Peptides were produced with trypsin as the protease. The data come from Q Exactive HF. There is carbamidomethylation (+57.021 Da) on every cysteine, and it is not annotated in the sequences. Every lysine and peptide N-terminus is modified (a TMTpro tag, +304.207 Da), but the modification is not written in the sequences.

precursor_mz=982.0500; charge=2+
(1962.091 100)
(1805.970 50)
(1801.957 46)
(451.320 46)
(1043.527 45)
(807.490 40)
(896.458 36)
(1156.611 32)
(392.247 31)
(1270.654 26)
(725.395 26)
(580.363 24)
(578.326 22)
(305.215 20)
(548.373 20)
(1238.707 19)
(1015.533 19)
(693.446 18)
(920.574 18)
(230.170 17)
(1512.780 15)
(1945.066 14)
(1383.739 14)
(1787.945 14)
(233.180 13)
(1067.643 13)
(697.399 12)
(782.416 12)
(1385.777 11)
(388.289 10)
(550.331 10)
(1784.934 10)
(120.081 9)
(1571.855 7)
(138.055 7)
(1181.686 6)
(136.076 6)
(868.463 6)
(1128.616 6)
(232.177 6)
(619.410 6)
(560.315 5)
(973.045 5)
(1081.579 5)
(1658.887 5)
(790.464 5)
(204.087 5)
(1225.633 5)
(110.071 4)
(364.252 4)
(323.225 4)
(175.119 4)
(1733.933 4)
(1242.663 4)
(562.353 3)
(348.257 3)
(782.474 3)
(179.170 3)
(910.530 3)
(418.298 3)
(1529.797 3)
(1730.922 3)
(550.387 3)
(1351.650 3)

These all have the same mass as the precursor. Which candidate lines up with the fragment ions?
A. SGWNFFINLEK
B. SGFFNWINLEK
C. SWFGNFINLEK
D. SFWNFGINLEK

SWFGNFINLEK, candidate C.

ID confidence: confident, 99%
Assigned peaks: 120.081 immonium F | 305.215 intact tag | 364.252 a1 | 392.247 b1 | 451.320 y1 | 550.331 a2 | 560.315 b2-18 | 562.353 y2-18 | 578.326 b2 | 580.363 y2 | 693.446 y3 | 697.399 a3 | 725.395 b3 | 782.416 b4 | 790.464 y4-17 | 807.490 y4 | 868.463 a5 | 896.458 b5 | 920.574 y5 | 973.045 parent-18(2+) | 1015.533 a6 | 1043.527 b6 | 1067.643 y6 | 1128.616 a7 | 1156.611 b7 | 1181.686 y7 | 1238.707 y8 | 1242.663 a8 | 1270.654 b8 | 1383.739 b9 | 1385.777 y9 | 1512.780 b10 | 1571.855 y10